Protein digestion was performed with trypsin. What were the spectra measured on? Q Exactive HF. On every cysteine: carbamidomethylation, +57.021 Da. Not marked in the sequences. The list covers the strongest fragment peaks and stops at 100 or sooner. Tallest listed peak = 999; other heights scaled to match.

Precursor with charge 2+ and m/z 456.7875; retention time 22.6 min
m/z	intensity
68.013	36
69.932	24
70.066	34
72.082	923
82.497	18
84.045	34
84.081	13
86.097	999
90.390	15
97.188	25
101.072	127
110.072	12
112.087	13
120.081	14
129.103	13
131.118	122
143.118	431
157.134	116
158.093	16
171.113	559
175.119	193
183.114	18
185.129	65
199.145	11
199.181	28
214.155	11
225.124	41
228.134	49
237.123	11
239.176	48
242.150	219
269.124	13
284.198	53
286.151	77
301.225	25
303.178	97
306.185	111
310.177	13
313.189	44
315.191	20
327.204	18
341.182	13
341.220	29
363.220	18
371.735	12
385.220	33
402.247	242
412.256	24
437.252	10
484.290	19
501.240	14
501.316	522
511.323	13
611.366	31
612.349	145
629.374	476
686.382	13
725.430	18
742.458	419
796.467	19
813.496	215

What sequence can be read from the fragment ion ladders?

The 2+ precursor ion, m/z 456.7875, has neutral mass 911.560 Da.

y ions read from the C-terminal end; the starting point is water plus a proton (19.018):
y1 175.119: +156.101 = R
y2 303.178: +128.059 = Q
y3 402.247: +99.069 = V
y4 501.316: +99.069 = V
y5 629.374: +128.058 = Q
y6 742.458: +113.084 = L/I
y7 813.496: +71.038 = A
Remaining mass between the last y ion and MH+: 99.07 = V

The b series goes from the N-terminus, and its starting value is a proton (1.007):
b2 171.113: +170.106 = perhaps A + V, or G + L/I (order unknown)
b3 284.198: +113.085 = L/I
b4 412.256: +128.058 = Q
b5 511.323: +99.067 = V
(MH+ - H2O) less the final b ion: 383.23 = an unresolved gap

The spectrum is assigned to VALQVVQR, calculated mass 911.555 Da. The ladders do not distinguish L from I.

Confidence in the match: 99%
Fragment assignments: 72.082 (imm. V), 84.045 (imm. Q-NH3), 86.097 (imm. L/I), 101.072 (imm. Q), 112.087 (imm. R-NH3), 143.118 (a2), 157.134 (int. AL-CO), 158.093 (y1-NH3), 171.113 (b2), 175.119 (y1), 185.129 (int. AL), 199.145 (int. VV), 214.155 (int. LQ-CO), 228.134 (int. QV), 242.150 (int. LQ), 284.198 (b3), 286.151 (y2-NH3), 303.178 (y2), 313.189 (int. ALQ), 315.191 (y5++), 327.204 (int. QVV), 341.220 (int. LQV), 363.220 (y6-NH3++), 371.735 (y6++), 385.220 (y3-NH3), 402.247 (y3), 412.256 (b4), 484.290 (y4-NH3), 501.316 (y4), 511.323 (b5), 612.349 (y5-NH3), 629.374 (y5), 725.430 (y6-NH3), 742.458 (y6), 796.467 (y7-NH3), 813.496 (y7)